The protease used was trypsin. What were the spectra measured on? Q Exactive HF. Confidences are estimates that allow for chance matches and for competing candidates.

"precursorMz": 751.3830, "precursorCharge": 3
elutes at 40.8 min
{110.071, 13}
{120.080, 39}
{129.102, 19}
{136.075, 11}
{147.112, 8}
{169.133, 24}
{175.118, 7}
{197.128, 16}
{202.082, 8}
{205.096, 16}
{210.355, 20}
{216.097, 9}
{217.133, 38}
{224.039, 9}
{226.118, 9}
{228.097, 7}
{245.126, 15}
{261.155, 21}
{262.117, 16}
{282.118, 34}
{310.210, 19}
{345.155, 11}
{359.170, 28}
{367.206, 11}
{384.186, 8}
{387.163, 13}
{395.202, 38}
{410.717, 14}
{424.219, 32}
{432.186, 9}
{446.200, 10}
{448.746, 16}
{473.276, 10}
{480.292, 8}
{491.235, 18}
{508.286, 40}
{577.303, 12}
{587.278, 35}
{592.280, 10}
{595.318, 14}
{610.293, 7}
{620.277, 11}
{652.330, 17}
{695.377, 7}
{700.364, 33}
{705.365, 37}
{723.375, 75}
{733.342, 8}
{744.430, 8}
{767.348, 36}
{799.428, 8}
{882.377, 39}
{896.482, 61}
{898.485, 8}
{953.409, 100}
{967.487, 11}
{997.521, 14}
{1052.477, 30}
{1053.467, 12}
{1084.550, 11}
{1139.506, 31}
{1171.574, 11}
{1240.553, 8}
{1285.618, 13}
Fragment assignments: 147.11 (y1 +K); 261.16 (y2 +N); 424.22 (y3 +Y); 587.28 (y4 +Y); 700.36 (y5 +L); 799.43 (y6 +V); 896.48 (y7 +P); 448.75 (y7++); 997.52 (y8 +T); 1084.55 (y9 +S); 282.12 (b3 +SGH); 395.20 (b4 +L); 508.29 (b5 +L); 595.32 (b6 +S); 723.38 (b7 +Q); 410.72 (b8++ +P); 967.49 (b9 +F); 129.10 (y1-H2O); 577.30 (b6-H2O); 705.37 (b7-H2O); 367.21 (a4); 480.29 (a5); 695.38 (a7); 169.13 (int PV-CO); 197.13 (int PV); 202.08 (int NS); 216.10 (int SQ); 217.13 (int PF-CO); 226.12 (int QP); 245.13 (int PF); 310.21 (int PVL); 359.17 (int PFN); 446.20 (int PFNS); 473.28 (int PVLY); 110.07 (immonium H); 120.08 (immonium F); 136.08 (immonium Y)
Best candidate: SGHLLSQPFNSSTPVLYYNK 99%
Mods: none | Chemical formula: C103H154N26O31 | Precursor mass error: -0.1 ppm | Cleavages seen: 16 of 19 | Measured neutral mass: 2251.127 Da | Residues whose order the peaks leave open: S1-H3, N10-S11
Another precursor seems to contribute: FGGTSVADFEAMNR (2+), giving 175.12 (y1); 205.10 (b2); 262.12 (b3); 491.24 (y4); 620.28 (y5); 767.35 (y6); 882.38 (y7); 953.41 (y8); 1052.48 (y9); 1139.51 (y10); 1240.55 (y11)